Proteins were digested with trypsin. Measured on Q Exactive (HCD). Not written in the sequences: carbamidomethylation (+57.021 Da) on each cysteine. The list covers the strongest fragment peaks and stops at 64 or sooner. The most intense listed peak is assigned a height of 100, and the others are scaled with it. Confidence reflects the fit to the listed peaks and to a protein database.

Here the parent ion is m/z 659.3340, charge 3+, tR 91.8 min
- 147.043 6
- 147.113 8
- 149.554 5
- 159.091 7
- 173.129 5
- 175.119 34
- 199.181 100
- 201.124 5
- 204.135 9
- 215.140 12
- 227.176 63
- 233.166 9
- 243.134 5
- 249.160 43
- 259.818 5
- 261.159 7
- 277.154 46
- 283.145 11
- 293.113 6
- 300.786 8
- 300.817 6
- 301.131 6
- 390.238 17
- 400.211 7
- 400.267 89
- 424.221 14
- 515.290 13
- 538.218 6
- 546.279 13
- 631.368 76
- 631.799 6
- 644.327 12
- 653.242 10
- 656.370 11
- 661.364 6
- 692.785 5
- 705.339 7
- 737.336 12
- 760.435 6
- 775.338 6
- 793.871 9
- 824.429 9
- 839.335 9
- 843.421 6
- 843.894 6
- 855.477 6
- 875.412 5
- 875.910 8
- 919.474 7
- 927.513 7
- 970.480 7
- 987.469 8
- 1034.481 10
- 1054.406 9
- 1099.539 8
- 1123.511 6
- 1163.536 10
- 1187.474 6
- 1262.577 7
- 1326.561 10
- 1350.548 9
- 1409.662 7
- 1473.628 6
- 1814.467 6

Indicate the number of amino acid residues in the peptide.
Number of residues: 15.

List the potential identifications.
ILYLFYEDM[Oxidation]KEDPKR, probability 99%

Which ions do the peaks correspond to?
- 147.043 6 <?>
- 147.113 8 <?>
- 149.554 5 <?>
- 159.091 7 <?>
- 173.129 5 <?>
- 175.119 34 <y1>
- 199.181 100 <a2>
- 201.124 5 <?>
- 204.135 9 <?>
- 215.140 12 <?>
- 227.176 63 <b2>
- 233.166 9 <int. LF-CO>
- 243.134 5 <?>
- 249.160 43 <int. LY-CO>
- 259.818 5 <?>
- 261.159 7 <int. LF>
- 277.154 46 <int. LY>
- 283.145 11 <?>
- 293.113 6 <int. YE>
- 300.786 8 <?>
- 300.817 6 <?>
- 301.131 6 <?>
- 390.238 17 <b3>
- 400.211 7 <?>
- 400.267 89 <y3>
- 424.221 14 <int. YLF>
- 515.290 13 <y4>
- 538.218 6 <?>
- 546.279 13 <?>
- 631.368 76 <?>
- 631.799 6 <?>
- 644.327 12 <y5>
- 653.242 10 <?>
- 656.370 11 <?>
- 661.364 6 <?>
- 692.785 5 <?>
- 705.339 7 <y11-CH4SO^2+>
- 737.336 12 <y11^2+>
- 760.435 6 <?>
- 775.338 6 <?>
- 793.871 9 <y12^2+>
- 824.429 9 <?>
- 839.335 9 <?>
- 843.421 6 <?>
- 843.894 6 <?>
- 855.477 6 <?>
- 875.412 5 <y13^2+>
- 875.910 8 <y13^2+ M+1>
- 919.474 7 <y7>
- 927.513 7 <?>
- 970.480 7 <?>
- 987.469 8 <?>
- 1034.481 10 <y8>
- 1054.406 9 <?>
- 1099.539 8 <y9-CH4SO>
- 1123.511 6 <?>
- 1163.536 10 <y9>
- 1187.474 6 <?>
- 1262.577 7 <?>
- 1326.561 10 <?>
- 1350.548 9 <?>
- 1409.662 7 <y11-CH4SO>
- 1473.628 6 <?>
- 1814.467 6 <?>

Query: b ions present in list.
b2 and b3.

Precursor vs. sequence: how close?
Taking 659.3326 as the calculated m/z, the error equals +2.1 ppm.

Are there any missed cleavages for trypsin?
2, on the C-terminal side of K10 and K14.